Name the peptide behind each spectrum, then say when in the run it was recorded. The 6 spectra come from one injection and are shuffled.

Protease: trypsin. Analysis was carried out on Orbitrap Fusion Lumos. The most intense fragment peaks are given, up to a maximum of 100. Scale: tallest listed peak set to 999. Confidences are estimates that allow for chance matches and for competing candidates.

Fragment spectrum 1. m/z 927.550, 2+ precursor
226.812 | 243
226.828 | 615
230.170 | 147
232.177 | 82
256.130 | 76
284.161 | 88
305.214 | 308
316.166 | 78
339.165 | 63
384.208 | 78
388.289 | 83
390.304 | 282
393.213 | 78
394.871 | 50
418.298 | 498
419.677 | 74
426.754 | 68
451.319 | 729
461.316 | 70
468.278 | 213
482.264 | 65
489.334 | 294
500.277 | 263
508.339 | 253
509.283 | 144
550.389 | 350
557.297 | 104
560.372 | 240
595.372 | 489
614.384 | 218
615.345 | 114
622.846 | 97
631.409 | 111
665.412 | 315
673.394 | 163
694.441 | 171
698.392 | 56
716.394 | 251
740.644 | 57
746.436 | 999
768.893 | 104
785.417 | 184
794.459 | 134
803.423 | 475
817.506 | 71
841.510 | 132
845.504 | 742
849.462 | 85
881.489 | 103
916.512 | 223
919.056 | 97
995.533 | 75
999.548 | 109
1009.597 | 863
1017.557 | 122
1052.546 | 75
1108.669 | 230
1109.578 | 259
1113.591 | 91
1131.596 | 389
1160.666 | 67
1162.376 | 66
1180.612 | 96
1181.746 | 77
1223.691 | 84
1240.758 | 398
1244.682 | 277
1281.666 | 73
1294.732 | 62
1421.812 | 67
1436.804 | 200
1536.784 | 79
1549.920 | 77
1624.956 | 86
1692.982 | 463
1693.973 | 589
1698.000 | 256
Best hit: [+304.2071]-IAAAN[+0.9840]VPAFVSGK[+304.2071]
Probability: 0.99
What each peak is: 305.214 is tag ion, 316.166 is internal PAF, 390.304 is a1, 418.298 is b1, 451.319 is y1, 489.334 is b2, 508.339 is y2, 560.372 is b3, 595.372 is y3, 631.409 is b4, 694.441 is y4, 746.436 is b5, 817.506 is a6, 841.510 is y5, 845.504 is b6, 1009.597 is y7, 1108.669 is y8, 1160.666 is b9, 1223.691 is y9, 1294.732 is y10, 1436.804 is y12
Eluted at 79.0 min

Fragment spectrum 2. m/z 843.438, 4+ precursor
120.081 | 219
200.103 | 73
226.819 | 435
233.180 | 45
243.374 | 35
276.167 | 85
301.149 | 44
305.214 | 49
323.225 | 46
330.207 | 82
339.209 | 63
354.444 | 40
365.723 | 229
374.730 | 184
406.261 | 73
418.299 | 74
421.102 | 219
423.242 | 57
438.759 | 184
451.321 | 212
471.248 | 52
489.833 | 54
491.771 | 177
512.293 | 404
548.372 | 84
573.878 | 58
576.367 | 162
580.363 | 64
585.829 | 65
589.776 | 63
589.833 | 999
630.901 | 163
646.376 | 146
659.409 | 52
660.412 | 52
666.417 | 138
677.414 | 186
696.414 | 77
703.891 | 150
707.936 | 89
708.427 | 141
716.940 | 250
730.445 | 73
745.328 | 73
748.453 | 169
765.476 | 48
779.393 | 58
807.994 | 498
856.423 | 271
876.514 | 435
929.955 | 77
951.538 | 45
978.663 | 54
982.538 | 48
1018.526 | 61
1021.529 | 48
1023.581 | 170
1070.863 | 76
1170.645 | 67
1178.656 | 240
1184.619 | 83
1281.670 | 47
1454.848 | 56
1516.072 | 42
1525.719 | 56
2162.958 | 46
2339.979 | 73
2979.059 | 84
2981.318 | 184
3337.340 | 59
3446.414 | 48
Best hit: [+304.2071]-TVATAQFFITGAFPGC[+47.9847]DIPVHHQEK[+304.2071]
Probability: 0.90
What each peak is: 120.081 is F immonium, 200.103 is internal AQ, 301.149 is internal TAQ, 305.214 is tag ion, 406.261 is b1, 421.102 is internal PGC[+47.9847]D, 423.242 is y4^2, 451.321 is y1, 471.248 is internal PVHH, 491.771 is y5^2, 548.372 is a3, 576.367 is b3, 580.363 is y2, 589.833 is y7^2, 646.376 is y8^2, 659.409 is b4-H2O, 677.414 is b4, 703.891 is y9^2, 708.427 is y3, 730.445 is b5-H2O, 748.453 is b5, 779.393 is y10^2, 856.423 is y12^2, 876.514 is b6, 929.955 is y13^2, 982.538 is y5, 1023.581 is b7, 1170.645 is b8, 1178.656 is y7
Eluted at 84.5 min

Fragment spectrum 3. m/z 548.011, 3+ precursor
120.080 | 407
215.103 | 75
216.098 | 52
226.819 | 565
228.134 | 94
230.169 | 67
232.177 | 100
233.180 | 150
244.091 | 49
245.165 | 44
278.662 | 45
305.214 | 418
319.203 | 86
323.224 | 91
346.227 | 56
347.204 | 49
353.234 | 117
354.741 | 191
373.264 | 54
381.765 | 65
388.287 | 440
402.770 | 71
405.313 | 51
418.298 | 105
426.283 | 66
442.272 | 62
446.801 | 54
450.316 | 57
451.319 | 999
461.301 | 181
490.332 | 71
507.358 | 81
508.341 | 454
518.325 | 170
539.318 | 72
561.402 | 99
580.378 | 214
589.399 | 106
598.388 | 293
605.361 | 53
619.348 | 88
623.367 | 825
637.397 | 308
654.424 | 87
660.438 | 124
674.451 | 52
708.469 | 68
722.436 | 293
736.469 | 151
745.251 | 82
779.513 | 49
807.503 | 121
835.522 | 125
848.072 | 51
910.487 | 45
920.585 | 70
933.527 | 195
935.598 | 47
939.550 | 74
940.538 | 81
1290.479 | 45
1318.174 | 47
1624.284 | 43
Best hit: FK[+304.2071]GVALVDGK[+304.2071]
Probability: 0.99
What each peak is: 120.080 is F immonium, 215.103 is internal VD, 228.134 is internal GVA, 305.214 is tag ion, 319.203 is b3^2, 451.319 is y1, 490.332 is y2-H2O, 508.341 is y2, 580.378 is b2, 589.399 is internal K[+304.2071]GV, 605.361 is y3-H2O, 623.367 is y3, 637.397 is b3, 660.438 is internal K[+304.2071]GVA, 708.469 is a4, 722.436 is y4, 736.469 is b4, 779.513 is a5, 807.503 is b5, 835.522 is y5, 920.585 is b6
Eluted at 60.5 min

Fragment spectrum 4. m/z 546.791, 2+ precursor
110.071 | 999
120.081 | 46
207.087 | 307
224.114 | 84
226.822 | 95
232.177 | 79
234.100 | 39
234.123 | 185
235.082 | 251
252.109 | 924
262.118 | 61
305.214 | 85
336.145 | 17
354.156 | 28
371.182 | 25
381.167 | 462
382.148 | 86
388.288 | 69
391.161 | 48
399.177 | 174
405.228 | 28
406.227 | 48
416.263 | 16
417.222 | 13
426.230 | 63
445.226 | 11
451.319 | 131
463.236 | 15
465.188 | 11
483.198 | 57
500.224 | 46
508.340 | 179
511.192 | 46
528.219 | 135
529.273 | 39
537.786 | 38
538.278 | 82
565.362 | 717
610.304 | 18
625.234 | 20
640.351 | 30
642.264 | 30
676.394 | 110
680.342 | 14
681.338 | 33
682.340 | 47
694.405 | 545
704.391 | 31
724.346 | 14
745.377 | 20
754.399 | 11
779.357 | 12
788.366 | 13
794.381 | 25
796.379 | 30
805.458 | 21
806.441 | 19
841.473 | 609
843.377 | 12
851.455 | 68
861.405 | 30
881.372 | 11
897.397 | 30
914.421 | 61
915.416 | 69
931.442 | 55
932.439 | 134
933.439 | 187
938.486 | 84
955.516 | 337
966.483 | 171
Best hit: HNFEGGK[+304.2071]
Probability: 0.99
What each peak is: 110.071 is H immonium, 120.081 is F immonium, 224.114 is a2, 234.100 is b2-H2O, 234.123 is internal NF-CO, 235.082 is b2-NH3, 252.109 is b2, 262.118 is internal NF, 305.214 is tag ion, 371.182 is a3, 381.167 is b3-H2O, 382.148 is b3-NH3, 391.161 is internal NFE, 399.177 is b3, 451.319 is y1, 500.224 is a4, 508.340 is y2, 511.192 is b4-NH3, 528.219 is b4, 537.786 is precursor-H2O^2, 538.278 is precursor-NH3^2, 565.362 is y3, 625.234 is b6-NH3, 642.264 is b6, 676.394 is y4-H2O, 694.405 is y4, 841.473 is y5, 938.486 is y6-NH3, 955.516 is y6
Eluted at 26.9 min

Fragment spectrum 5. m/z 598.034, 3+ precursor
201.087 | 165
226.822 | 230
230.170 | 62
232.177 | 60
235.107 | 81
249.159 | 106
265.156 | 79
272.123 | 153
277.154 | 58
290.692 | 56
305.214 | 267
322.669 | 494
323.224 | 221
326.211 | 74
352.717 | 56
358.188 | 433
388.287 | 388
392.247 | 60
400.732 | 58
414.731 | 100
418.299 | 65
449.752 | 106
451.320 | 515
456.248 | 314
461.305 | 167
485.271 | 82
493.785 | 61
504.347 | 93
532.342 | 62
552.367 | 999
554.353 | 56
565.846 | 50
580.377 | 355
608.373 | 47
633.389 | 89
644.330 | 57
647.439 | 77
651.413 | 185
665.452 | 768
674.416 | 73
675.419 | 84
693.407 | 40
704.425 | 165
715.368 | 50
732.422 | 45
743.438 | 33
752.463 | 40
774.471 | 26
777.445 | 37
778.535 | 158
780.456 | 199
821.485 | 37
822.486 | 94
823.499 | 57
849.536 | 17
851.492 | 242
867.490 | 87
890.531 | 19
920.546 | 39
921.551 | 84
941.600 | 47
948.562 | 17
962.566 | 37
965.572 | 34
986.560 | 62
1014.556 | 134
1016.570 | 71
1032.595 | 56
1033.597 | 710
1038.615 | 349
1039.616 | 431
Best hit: FK[+304.2071]AEAYILTK[+304.2071]
Probability: 0.99
What each peak is: 272.123 is internal AEA, 290.692 is b2^2, 305.214 is tag ion, 326.211 is b3^2, 451.320 is y1, 552.367 is y2, 580.377 is b2, 633.389 is internal K[+304.2071]AE, 647.439 is y3-H2O, 651.413 is b3, 665.452 is y3, 704.425 is internal K[+304.2071]AEA, 752.463 is a4, 778.535 is y4, 780.456 is b4, 823.499 is a5, 851.492 is b5, 941.600 is y5, 986.560 is a6, 1014.556 is b6
Eluted at 65.8 min

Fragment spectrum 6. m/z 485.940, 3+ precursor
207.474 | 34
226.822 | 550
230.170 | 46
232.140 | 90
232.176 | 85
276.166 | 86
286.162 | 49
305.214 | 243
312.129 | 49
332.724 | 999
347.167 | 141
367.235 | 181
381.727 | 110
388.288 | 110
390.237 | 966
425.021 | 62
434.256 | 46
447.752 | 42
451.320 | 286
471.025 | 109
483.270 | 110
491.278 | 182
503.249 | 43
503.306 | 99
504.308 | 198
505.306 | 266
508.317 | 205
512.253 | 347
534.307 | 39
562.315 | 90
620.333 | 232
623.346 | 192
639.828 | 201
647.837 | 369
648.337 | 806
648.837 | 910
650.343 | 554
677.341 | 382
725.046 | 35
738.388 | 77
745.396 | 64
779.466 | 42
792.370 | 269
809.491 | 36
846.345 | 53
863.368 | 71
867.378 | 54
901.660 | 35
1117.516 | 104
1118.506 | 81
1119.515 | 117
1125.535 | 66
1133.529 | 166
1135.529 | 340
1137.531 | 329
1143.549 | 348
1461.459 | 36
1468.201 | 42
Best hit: [+304.2071]-GEADN[+0.9840]GRK[+304.2071]
Probability: 0.98
What each peak is: 305.214 is tag ion, 332.724 is y3^2, 381.727 is y4-NH3^2, 390.237 is y4^2, 447.752 is y5^2, 451.320 is y1, 483.270 is y6^2, 491.278 is b2, 503.249 is b7^2, 562.315 is b3, 677.341 is b4, 779.466 is y4, 792.370 is b5
Eluted at 26.7 min